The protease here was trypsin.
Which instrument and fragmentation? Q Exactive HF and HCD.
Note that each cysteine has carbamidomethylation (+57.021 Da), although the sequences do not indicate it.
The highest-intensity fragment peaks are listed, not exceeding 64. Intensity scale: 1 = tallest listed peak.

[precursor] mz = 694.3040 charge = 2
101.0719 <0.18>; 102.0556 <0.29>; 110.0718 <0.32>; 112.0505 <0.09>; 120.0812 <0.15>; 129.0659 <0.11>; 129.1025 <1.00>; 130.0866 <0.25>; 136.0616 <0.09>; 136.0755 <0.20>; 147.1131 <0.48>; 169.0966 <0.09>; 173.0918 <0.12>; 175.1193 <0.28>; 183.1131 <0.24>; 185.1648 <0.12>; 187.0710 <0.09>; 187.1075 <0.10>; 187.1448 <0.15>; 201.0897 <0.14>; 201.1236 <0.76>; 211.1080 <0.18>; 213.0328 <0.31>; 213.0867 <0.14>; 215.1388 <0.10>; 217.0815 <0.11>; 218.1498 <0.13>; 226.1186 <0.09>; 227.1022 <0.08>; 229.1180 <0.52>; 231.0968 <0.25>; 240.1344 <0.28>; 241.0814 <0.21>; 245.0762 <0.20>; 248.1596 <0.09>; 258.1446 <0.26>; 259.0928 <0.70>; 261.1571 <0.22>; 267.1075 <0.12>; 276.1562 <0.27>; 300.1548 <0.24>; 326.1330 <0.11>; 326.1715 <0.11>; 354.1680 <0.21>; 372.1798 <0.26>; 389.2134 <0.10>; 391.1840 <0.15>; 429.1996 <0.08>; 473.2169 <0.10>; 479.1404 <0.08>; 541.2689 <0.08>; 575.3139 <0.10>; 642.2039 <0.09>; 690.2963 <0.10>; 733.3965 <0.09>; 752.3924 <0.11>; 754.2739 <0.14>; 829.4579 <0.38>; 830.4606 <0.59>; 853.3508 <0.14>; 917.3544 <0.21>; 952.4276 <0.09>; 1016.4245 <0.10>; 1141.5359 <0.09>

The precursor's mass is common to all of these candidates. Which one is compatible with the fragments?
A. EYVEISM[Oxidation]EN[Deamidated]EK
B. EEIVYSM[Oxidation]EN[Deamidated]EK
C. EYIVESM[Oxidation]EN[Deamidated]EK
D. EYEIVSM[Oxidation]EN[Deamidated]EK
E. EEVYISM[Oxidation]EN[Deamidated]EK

B
b and y ion matches: 3 for A, 7 for B, 3 for C, 4 for D and 4 for E.

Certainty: confident
Assignments:
m/z 102.06: a1
m/z 129.10: y1-H2O
m/z 130.09: y1-NH3
m/z 136.08: imm(Y)
m/z 147.11: y1
m/z 231.10: a2
m/z 241.08: b2-H2O
m/z 258.14: y2-H2O
m/z 259.09: b2
m/z 276.16: y2
m/z 354.17: b3-H2O
m/z 372.18: b3
m/z 391.18: y3
m/z 690.30: y6-CH4SO
m/z 917.35: y7
m/z 952.43: y8-CH4SO
m/z 1016.42: y8